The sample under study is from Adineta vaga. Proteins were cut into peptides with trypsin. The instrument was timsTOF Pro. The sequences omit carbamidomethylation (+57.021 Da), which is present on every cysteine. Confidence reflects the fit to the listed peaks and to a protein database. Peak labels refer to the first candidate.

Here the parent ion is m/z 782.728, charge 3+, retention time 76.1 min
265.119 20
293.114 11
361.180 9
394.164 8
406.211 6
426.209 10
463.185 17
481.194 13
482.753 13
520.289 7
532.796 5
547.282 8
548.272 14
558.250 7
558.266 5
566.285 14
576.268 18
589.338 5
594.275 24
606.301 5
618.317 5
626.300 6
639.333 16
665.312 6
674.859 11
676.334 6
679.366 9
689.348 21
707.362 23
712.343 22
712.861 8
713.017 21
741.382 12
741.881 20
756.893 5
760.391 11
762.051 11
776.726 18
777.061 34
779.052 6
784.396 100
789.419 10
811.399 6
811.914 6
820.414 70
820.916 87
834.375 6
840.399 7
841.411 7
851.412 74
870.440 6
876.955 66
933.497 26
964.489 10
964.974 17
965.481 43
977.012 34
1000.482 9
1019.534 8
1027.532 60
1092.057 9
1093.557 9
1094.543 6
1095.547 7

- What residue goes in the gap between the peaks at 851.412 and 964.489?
  Observed 113.077, residue mass 113.084, matched to leucine or isoleucine (L/I).

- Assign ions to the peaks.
  a2 (265.119) | b2 (293.114) | y3 (361.180) | b3 (394.164) | y7²⁺ (426.209) | b4-H2O (463.185) | b4 (481.194) | y8²⁺ (482.753) | a5 (566.285) | b5-H2O (576.268) | b5 (594.275) | y5 (626.300) | y11²⁺ (639.333) | a6 (679.366) | b6-H2O (689.348) | b6 (707.362) | y12²⁺ (712.861) | y13²⁺ (741.382) | y13²⁺ 13C (741.881) | b7-H2O (760.391) | p-H2O³⁺ (776.726) | p-NH3³⁺ (777.061) | y15-H2O²⁺ (811.399) | y15²⁺ (820.414) | y15²⁺ 13C (820.916) | y7-NH3 (834.375) | y7 (851.412) | y16²⁺ (876.955) | y17²⁺ (933.497) | y8 (964.489) | y18²⁺ (977.012) | y19²⁺ (1027.532) | y20²⁺ (1092.057)

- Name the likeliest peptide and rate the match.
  {"YETSLLASGFALELPQQHADR": "firm"}